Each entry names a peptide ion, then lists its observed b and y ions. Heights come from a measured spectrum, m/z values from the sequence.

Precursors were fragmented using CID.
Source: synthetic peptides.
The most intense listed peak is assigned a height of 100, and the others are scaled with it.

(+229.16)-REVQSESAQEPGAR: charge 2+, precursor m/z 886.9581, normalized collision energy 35
364.69/2.00 y7²⁺
386.27/6.00 b1
400.23/75.98 y4
515.31/6.00 b2
516.24/2.00 y10²⁺
529.27/3.00 y5
558.80/3.00 b8²⁺
580.27/1.00 y11²⁺
614.38/3.00 b3
657.33/4.00 y6
687.35/9.00 b10²⁺
728.37/4.00 y7
735.87/3.00 b11²⁺
742.44/8.00 b4
764.38/8.00 b12²⁺
799.90/15.00 b13²⁺
815.40/27.00 y8
829.47/8.00 b5
944.44/5.00 y9
958.52/20.00 b6
1031.48/5.00 y10
1045.55/5.00 b7
1116.58/4.00 b8
1159.53/6.00 y11
1244.64/15.00 b9
1258.60/10.00 y12
1373.69/100.00 b10
1387.64/13.00 y13
1598.80/16.00 b13

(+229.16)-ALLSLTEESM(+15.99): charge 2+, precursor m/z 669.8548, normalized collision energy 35
253.09/35.30 y2
301.21/5.88 b1
382.13/13.72 y3
414.29/7.84 b2
511.17/19.60 y4
527.38/21.57 b3
612.22/37.26 y5
614.41/17.65 b4
725.30/7.84 y6
727.49/33.33 b5
812.33/21.57 y7
828.54/45.09 b6
925.42/7.84 y8
957.58/50.98 b7
1038.50/3.92 y9
1086.62/100.00 b8
1173.66/86.28 b9

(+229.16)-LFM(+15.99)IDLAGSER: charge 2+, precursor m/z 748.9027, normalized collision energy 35
343.25/15.78 b1
490.32/10.53 b2
632.34/100.00 y6
860.45/5.26 y8
865.47/42.11 b5
1154.55/5.26 y10

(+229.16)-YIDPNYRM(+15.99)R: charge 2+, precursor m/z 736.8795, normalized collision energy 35
393.23/2.00 b1
426.71/4.00 y6²⁺
506.32/2.00 b2
621.34/100.00 b3
649.82/1.00 b8²⁺
718.40/5.00 b4
852.41/58.01 y6

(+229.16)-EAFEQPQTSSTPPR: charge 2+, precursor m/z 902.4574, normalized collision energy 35
359.21/24.00 b1
369.22/13.00 y3
430.25/26.00 b2
470.27/5.00 y4
485.75/1.00 y9²⁺
549.78/10.00 y10²⁺
557.30/5.00 y5
577.32/28.00 b3
644.34/10.00 y6
687.84/1.00 y12²⁺
706.36/62.01 b4
723.35/14.00 y13²⁺
745.38/9.00 y7
834.42/89.99 b5
873.44/12.00 y8
931.47/2.00 b6
970.50/100.00 y9
1059.53/9.00 b7
1098.55/45.00 y10
1160.58/6.00 b8
1227.60/24.00 y11
1247.61/3.00 b9
1334.64/4.00 b10
1374.66/22.00 y12
1435.69/13.00 b11
1445.70/25.00 y13
1629.80/3.00 b13

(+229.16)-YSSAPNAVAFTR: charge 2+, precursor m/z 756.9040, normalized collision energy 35
276.17/4.00 y2
389.71/6.00 y7²⁺
393.23/39.99 b1
423.24/8.00 y3
438.24/3.00 y8²⁺
473.76/4.00 y9²⁺
480.27/28.00 b2
494.27/18.01 y4
517.27/2.00 y10²⁺
560.79/2.00 y11²⁺
567.30/40.99 b3
593.34/20.00 y5
638.33/83.98 b4
664.38/15.00 y6
735.39/70.02 b5
778.42/3.00 y7
849.43/17.00 b6
875.47/100.00 y8
920.47/31.01 b7
946.51/35.01 y9
1019.54/42.99 b8
1033.54/39.99 y10
1090.57/37.01 b9
1120.57/100.00 y11
1237.64/12.00 b10
1338.69/23.00 b11

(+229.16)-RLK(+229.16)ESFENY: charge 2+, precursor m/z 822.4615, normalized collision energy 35
386.27/3.00 b1
493.33/20.00 b4²⁺
499.36/1.00 b2
536.85/2.00 b5²⁺
610.38/8.00 b6²⁺
659.27/3.00 y5
674.90/58.01 b7²⁺
731.92/100.00 b8²⁺
856.61/1.00 b3
985.66/3.00 b4
1145.57/3.00 y7
1219.76/2.00 b6
1258.65/5.00 y8
1348.80/3.00 b7

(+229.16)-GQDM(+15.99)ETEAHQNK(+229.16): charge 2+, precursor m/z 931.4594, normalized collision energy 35
490.32/14.28 y2
530.28/100.00 b3
618.38/28.56 y3
755.44/28.56 y4
826.47/57.13 y5
1036.45/28.56 b7
1056.56/14.28 y7
1107.48/14.28 b8
1332.64/42.85 y9

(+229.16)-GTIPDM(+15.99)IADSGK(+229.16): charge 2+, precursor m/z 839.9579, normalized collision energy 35
287.19/1.00 b1
376.28/33.01 y1
388.24/14.00 b2
410.24/1.00 y6²⁺
433.30/9.00 y2
483.76/6.00 y7²⁺
501.32/40.99 b3
520.33/100.00 y3
589.80/4.00 y9²⁺
598.38/2.00 b4
635.36/18.99 y4
646.34/5.00 y10²⁺
706.39/12.00 y5
713.40/50.98 b5
819.48/20.00 y6
860.44/8.00 b6
966.51/22.00 y7
973.52/9.00 b7
1044.56/15.00 b8
1081.54/2.00 y8
1159.59/66.99 b9
1178.59/38.99 y9
1246.62/3.00 b10
1291.68/2.00 y10
1303.64/10.00 b11

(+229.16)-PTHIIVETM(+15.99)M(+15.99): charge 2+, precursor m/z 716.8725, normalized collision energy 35
313.09/17.81 y2
396.25/9.59 b5²⁺
414.14/31.52 y3
428.27/2.74 b2
445.79/5.48 b6²⁺
510.31/21.92 b7²⁺
543.18/10.96 y4
553.76/1.37 y9²⁺
560.83/20.54 b8²⁺
565.33/13.70 b3
634.35/41.09 b9²⁺
642.25/28.76 y5
678.41/35.62 b4
755.33/10.96 y6
791.50/69.87 b5
868.42/4.11 y7
890.57/100.00 b6
1005.47/2.74 y8
1019.61/72.61 b7
1120.66/20.54 b8
1267.69/4.11 b9

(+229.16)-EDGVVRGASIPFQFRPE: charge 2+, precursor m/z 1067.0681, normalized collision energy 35
359.21/2.00 b1
474.24/10.00 b2
531.26/6.00 b3
607.34/2.00 b10²⁺
630.33/4.00 b4
655.87/1.00 b11²⁺
676.34/4.00 y5
702.87/5.00 y12²⁺
729.40/6.00 b5
752.41/2.00 y13²⁺
793.43/9.00 b13²⁺
801.94/3.00 y14²⁺
823.41/4.00 y6
830.45/100.00 y15²⁺
866.96/6.00 b14²⁺
885.50/10.00 b6
887.97/30.00 y16²⁺
920.46/20.00 y7
942.52/4.00 b7
945.02/39.99 b15²⁺
993.54/50.98 b16²⁺
1013.56/6.00 b8
1033.55/7.00 y8
1100.59/2.00 b9
1120.58/5.00 y9
1191.62/3.00 y10
1213.67/8.00 b10
1248.64/13.00 y11
1404.74/1.00 y12
1457.80/1.00 b12
1585.85/3.00 b13
1602.88/4.00 y14
1659.90/4.00 y15
1732.92/2.00 b14
1889.02/2.00 b15

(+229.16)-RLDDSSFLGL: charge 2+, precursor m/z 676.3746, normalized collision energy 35
302.21/4.00 y3
386.27/3.00 b1
408.72/11.00 b5²⁺
449.28/2.00 y4
452.24/9.00 b6²⁺
499.36/2.00 b2
525.77/47.00 b7²⁺
536.31/1.00 y5
582.32/73.00 b8²⁺
610.83/100.00 b9²⁺
614.38/24.00 b3
623.34/4.00 y6
729.41/31.01 b4
738.37/2.00 y7
816.44/3.00 b5
903.47/4.00 b6
1050.54/22.00 b7
1163.63/7.00 b8
1220.65/3.00 b9

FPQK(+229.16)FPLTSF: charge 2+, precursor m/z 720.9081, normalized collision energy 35
245.13/2.00 b2
253.12/2.00 y2
354.17/6.00 y3
373.19/2.00 b3
439.26/5.00 b5²⁺
467.25/1.00 y4
487.79/4.00 b6²⁺
544.33/34.01 b7²⁺
564.30/71.00 y5
594.85/43.99 b8²⁺
598.85/6.00 y8²⁺
638.37/72.02 b9²⁺
647.37/36.01 y9²⁺
711.37/54.00 y6
730.44/34.01 b4
877.51/100.00 b5
974.57/2.00 b6
1068.63/13.00 y7
1087.65/17.00 b7
1188.70/3.00 b8
1196.69/7.00 y8